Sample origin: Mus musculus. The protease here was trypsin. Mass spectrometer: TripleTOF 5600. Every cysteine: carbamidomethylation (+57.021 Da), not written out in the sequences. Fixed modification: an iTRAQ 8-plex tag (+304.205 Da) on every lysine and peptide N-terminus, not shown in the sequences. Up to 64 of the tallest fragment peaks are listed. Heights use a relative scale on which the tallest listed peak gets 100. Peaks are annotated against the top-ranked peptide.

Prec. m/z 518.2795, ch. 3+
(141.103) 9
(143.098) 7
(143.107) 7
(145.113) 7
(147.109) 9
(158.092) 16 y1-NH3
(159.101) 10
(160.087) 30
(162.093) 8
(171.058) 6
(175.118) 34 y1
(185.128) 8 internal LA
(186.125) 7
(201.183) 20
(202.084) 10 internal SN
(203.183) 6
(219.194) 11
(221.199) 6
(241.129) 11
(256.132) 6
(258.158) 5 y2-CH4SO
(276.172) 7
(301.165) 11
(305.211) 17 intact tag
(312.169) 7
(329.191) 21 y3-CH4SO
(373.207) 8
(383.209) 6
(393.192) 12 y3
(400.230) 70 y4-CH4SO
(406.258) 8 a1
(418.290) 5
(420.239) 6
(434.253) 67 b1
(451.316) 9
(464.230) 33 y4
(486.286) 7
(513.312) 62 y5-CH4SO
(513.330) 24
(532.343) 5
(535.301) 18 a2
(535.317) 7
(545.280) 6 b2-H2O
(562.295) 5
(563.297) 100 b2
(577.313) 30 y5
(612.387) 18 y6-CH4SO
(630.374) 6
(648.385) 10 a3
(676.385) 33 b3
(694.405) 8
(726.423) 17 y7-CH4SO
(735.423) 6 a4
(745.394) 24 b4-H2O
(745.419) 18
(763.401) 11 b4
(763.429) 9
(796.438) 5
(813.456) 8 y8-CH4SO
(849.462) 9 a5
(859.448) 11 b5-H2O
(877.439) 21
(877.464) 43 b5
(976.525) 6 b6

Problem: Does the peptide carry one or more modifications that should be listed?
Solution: Yes, namely oxidation on M10.

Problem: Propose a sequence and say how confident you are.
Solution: EELSNVLAAM(ox)R, 99%

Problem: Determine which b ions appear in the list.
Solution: b1, b2, b3, b4, b5 and b6.